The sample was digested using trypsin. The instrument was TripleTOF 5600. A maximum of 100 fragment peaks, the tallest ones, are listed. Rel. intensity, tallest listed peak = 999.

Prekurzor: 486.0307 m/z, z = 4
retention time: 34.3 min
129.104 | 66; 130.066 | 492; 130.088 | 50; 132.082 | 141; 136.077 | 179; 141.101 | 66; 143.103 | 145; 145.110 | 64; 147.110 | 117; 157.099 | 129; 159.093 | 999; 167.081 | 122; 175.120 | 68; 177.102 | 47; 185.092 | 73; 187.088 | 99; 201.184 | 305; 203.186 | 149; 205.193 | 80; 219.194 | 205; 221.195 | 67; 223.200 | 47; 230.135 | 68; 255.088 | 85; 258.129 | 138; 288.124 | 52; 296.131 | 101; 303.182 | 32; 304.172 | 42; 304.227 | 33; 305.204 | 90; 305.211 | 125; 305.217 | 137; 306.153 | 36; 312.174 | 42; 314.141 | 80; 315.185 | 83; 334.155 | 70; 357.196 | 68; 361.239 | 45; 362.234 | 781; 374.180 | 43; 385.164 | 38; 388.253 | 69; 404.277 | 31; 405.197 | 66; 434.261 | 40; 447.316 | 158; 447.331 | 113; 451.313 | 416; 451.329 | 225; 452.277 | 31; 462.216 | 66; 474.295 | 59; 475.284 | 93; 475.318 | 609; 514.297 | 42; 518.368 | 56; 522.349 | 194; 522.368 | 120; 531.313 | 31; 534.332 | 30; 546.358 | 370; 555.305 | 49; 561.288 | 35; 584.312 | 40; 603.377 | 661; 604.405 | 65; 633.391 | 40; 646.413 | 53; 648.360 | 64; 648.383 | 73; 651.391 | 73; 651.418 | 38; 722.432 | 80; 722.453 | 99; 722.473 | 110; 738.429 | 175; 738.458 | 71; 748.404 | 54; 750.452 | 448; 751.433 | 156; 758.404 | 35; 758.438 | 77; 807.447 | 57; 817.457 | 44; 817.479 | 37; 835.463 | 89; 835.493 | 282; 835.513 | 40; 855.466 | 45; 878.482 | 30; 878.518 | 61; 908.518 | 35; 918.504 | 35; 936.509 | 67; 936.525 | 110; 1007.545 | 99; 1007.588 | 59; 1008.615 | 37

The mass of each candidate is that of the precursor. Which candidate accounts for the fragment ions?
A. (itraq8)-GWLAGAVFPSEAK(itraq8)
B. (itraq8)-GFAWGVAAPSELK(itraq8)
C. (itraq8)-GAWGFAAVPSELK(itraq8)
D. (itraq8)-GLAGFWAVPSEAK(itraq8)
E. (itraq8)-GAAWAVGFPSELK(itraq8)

Answer: D
Per candidate, the matched b and y ions number 6 for A, 2 for B, 2 for C, 12 for D and 2 for E.

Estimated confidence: confident
Marked peaks: 159.093 immonium W | 362.234 b1 | 603.377 b4 | 475.318 b2 | 750.452 b5 | 451.313 y1 | 546.358 b3 | 835.493 y5 | 522.349 y2 | 738.429 y4 | 447.316 a2 | 305.211 tag ion | 167.081 internal PS-H2O | 936.525 b6 | 722.453 a5 | 1007.545 b7 | 651.391 y3 | 185.092 internal PS | 334.155 internal FW | 462.216 internal AGFW | 518.368 a3 | 633.391 y3-H2O | 817.479 y5-H2O | 918.504 b6-H2O